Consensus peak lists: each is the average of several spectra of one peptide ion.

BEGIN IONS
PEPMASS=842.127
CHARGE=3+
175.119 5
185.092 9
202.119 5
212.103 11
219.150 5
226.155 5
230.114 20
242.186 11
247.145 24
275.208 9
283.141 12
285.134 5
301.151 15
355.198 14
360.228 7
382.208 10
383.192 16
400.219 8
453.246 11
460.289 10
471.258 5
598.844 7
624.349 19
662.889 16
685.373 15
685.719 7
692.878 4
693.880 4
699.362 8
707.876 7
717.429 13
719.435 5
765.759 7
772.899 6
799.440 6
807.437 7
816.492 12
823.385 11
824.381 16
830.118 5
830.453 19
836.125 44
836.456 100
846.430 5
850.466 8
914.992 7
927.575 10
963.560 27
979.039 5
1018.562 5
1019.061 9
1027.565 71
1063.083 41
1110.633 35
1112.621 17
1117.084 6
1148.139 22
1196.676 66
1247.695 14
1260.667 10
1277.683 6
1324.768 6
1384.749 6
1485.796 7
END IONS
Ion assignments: y(2) at 275.208; y(4) at 460.289; y(7) at 717.429; y(8) at 816.492; y(9) at 963.560; y(10) at 1110.633; y(11) at 1247.695; y(11) 2+ at 624.349; y(12) at 1384.749; y(12) 2+ at 692.878; y(13) at 1485.796; y(15) 2+ at 850.466; y(16) 2+ at 914.992; y(17) 2+ at 979.039; y(18) 2+ at 1027.565; y(19) 2+ at 1063.083; y(20) 2+ at 1112.621; y(21) 2+ at 1148.139; y(21) 3+ at 765.759; y(22) 3+ at 799.440; b(2) at 230.114; b(3) at 301.151; b(4) at 400.219; b(5) at 471.258; b(12) at 1277.683; b(13) 2+ at 707.876; y(18)-H2O 2+ at 1018.562; y(18)-NH3 2+ at 1019.061; b(2)-H2O at 212.103; b(3)-H2O at 283.141; b(4)-H2O at 382.208; b(4)-NH3 at 383.192; b(5)-H2O at 453.246; b(8)-H2O at 807.437; b(12)-NH3 at 1260.667; b(13)-NH3 2+ at 699.362; b(14)-NH3 2+ at 772.899; b(15)-NH3 2+ at 846.430; b(21)-NH3 2+ at 1117.084; a(2) at 202.119; precursor-H2O 3+ at 836.125; precursor-NH3 3+ at 836.456; FV-CO internal at 219.150; PK internal at 226.155; FV internal at 247.145; HF internal at 285.134; PKE internal at 355.198
Peptide: QTAVAPKETITHHFFVSGIGQKK
Probability: 99%
Alternatives: none
Modifications: none | Backbone bonds with an ion: 17 of 22 | Organism: Escherichia coli

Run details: The sample is from Escherichia coli. Fragment ions were generated by HCD.